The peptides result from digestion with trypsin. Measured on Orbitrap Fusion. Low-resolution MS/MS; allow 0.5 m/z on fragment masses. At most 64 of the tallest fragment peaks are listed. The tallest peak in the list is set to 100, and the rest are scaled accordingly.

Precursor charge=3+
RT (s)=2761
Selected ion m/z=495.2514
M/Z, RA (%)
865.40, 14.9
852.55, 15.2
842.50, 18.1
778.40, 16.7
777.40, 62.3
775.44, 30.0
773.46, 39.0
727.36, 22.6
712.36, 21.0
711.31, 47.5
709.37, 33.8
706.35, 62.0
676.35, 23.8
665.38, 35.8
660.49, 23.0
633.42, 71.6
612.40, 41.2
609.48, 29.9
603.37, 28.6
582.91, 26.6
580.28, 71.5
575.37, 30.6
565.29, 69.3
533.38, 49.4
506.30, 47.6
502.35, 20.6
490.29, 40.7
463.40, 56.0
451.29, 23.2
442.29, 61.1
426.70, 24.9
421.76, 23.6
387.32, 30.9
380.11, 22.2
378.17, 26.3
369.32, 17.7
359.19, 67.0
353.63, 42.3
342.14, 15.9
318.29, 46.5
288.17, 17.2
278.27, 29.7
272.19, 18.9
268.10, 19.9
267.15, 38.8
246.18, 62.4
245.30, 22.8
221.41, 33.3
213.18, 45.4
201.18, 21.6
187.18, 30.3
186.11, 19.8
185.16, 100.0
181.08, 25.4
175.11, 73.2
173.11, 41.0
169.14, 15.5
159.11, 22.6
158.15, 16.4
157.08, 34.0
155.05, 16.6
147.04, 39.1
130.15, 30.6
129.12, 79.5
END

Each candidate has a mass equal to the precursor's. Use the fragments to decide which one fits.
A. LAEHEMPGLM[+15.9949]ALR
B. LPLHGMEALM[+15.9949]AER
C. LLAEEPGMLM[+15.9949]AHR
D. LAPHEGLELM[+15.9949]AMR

A.

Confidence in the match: 95%
Interpreted peaks: y1 (175.11) | y2 (288.17) | y3 (359.19) | y4 (506.30) | y6 (676.35) | y7 (773.46) | y7^2 (387.32) | b2 (185.16) | b4 (451.29) | b5 (580.28) | b6 (711.31) | b8 (865.40) | y1-18 or a2 (157.08) | b6+i (712.36)